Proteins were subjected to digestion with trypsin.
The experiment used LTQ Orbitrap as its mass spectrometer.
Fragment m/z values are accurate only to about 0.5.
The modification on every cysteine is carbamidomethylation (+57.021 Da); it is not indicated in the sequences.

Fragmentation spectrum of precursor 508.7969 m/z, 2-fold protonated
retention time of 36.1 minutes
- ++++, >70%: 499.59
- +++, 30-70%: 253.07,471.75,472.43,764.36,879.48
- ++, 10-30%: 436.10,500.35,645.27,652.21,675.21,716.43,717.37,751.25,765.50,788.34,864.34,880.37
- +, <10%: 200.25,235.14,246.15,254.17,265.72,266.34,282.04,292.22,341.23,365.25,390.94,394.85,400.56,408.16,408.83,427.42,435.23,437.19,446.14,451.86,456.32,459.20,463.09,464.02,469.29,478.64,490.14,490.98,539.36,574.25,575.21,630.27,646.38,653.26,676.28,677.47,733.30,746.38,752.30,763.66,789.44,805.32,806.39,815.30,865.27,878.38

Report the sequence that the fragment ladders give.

Precursor m/z 508.7969, charge 2+, neutral mass 1015.579 Da.

y ladder (C-terminus first), start = water + proton (19.018):
y ion 365.25: +346.23 = a gap, perhaps C(+57.02) + W
y ion 677.47: +312.22 = maybe R + R
y ion 764.36: +86.89 = S
y ion 879.48: +115.12 = D
From the final y ion to the full peptide (MH+): 137.11 = H

b series, reading in from the N-terminus, initial value a proton (1.007):
b2 253.07: +252.06 = a gap, perhaps D + H
b ion 652.21: +399.14 = unidentified residues
b ion 751.25: +99.04 = V
b ion 864.34: +113.09 = L/I
Going from the last b ion to the whole peptide (MH+ minus water): 134.24 = unidentified residues

Putting the steps together: HDS(312.22 Da)VL(134.24 Da). This is not a full sequence. Read L as L or I.

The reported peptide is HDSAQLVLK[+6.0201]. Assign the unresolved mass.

The gap of 312.22 is AQL, calculated 312.180.
The gap of 134.24 is K[+6.0201], calculated 134.115.
Its calculated mass is 1015.576 Da, and the precursor gives 1015.579.

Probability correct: 99%
Interpreted peaks: 499.59 prec-H2O++, 764.36 y(7), 879.48 y(8), 253.07 b(2), 751.25 b(7), 864.34 b(8), 652.21 b(6), 765.50 y(7) 13C, 880.37 y(8) 13C, 752.30 b(7) 13C, 865.27 b(8) 13C, 677.47 y(6), 365.25 y(3), 733.30 b(7)-H2O, 653.26 b(6) 13C, 746.38 y(7)-H2O